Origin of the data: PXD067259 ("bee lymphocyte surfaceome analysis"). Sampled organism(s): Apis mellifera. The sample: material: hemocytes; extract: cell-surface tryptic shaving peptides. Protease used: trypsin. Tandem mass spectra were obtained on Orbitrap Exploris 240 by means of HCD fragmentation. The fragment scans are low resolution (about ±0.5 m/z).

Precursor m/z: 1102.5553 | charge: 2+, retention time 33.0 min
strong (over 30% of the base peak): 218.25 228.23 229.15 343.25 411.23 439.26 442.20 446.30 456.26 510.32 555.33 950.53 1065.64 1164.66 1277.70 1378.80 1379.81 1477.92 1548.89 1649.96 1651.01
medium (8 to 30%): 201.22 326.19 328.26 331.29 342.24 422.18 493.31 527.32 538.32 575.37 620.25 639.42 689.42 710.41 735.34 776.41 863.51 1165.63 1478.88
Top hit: LNNNVTAVTLVDSSSNEDIAK (confidence 0.99)
Modifications: none; Precursor error: -0.4 ppm; Explained intensity: 76%; Cleavages seen: 18 of 20; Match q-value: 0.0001; Protein match: Staphylococcal nuclease domain-containing protein 1 (LOC552259, A0A7M7R8D2); Observed mass: 2203.096 Da; Residues whose order the peaks leave open: L1-N2, A20-K21
Peak assignments: 201.22 [y_2-NH3]; 218.25 [y_2]; 228.23 [b_2]; 331.29 [y_3]; 342.24 [b_3]; 439.26 [b_4-NH3]; 446.30 [y_4]; 456.26 [b_4]; 527.32 [a_5]; 538.32 [b_5-NH3]; 555.33 [b_5]; 575.37 [y_5]; 639.42 [b_6-NH3]; 689.42 [y_6]; 710.41 [b_7-NH3]; 776.41 [y_7]; 863.51 [y_8]; 950.53 [y_9]; 1065.64 [y_10]; 1164.66 [y_11]; 1165.63 [y_11 iso1]; 1277.70 [y_12]; 1378.80 [y_13]; 1379.81 [y_13 iso1]; 1477.92 [y_14]; 1478.88 [y_14 iso1]; 1548.89 [y_15]; 1649.96 [y_16]; 1651.01 [y_16 iso1]